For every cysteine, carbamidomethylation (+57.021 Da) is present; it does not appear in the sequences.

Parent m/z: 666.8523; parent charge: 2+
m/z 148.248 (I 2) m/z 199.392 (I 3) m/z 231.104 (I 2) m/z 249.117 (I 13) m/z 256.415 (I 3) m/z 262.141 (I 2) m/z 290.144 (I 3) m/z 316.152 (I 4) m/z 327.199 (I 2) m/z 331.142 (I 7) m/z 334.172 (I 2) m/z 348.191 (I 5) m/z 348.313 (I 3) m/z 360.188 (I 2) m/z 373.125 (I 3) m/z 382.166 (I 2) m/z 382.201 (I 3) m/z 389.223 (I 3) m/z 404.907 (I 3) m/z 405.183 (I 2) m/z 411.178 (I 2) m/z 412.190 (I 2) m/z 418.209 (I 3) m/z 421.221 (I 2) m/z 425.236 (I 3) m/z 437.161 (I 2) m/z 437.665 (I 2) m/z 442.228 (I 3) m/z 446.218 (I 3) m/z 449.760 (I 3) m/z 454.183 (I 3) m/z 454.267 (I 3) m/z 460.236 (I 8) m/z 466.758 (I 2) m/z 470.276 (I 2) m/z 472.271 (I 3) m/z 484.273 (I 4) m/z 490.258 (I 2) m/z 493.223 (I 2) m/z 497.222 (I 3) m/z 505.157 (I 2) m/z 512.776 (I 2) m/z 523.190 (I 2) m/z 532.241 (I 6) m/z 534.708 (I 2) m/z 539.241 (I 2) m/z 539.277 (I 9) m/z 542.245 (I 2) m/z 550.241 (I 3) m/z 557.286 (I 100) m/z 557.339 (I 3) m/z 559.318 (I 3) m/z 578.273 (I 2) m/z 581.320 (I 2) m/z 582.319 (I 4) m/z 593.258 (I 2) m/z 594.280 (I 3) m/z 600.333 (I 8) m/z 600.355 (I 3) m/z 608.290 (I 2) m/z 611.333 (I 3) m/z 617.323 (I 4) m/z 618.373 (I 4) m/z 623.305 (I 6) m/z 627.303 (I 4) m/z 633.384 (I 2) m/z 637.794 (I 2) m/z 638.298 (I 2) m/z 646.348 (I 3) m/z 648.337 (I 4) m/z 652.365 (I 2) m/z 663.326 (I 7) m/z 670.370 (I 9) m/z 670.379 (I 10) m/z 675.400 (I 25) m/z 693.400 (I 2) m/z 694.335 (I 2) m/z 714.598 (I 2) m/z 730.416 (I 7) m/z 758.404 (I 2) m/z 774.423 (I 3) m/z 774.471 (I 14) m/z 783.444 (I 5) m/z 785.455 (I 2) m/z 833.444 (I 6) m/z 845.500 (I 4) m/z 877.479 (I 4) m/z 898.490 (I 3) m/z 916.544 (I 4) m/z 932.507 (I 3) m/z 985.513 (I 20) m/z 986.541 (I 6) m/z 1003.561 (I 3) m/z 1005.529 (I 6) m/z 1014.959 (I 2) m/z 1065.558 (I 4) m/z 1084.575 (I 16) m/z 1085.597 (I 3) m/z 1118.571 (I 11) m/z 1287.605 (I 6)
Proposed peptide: TFVSDLLPPTDK
Confidence in the match: 99%
PTMs: none; Elemental formula: C61H97N13O20; Calculated mass: 1331.6973 Da; Share of listed intensity explained: 42%; Backbone bonds with an ion: 8 of 11; Organism: Homo sapiens; Order taken from the database: T1-F2, P9-T10, D11-K12
Peak labels: 557.286 y5, 985.513 y9, 1084.575 y10, 249.117 b2, 670.379 y6, 539.277 y5-H2O, 460.236 y4, 663.326 b6, 532.241 b5-H2O, 783.444 y7, 348.191 b3, 898.490 y8, 550.241 b5, 442.228 y4-H2O, 652.365 y6-H2O, 758.404 b7-H2O, 334.172 FVS internal, 262.141 y2

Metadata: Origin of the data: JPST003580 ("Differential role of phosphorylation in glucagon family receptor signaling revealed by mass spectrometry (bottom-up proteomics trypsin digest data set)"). This one is from Homo sapiens. Recorded for this sample: strain: FreeStyle 293-F; material: cells; treatment: vehicle (DMSO); time: 10 min. Enzyme: trypsin.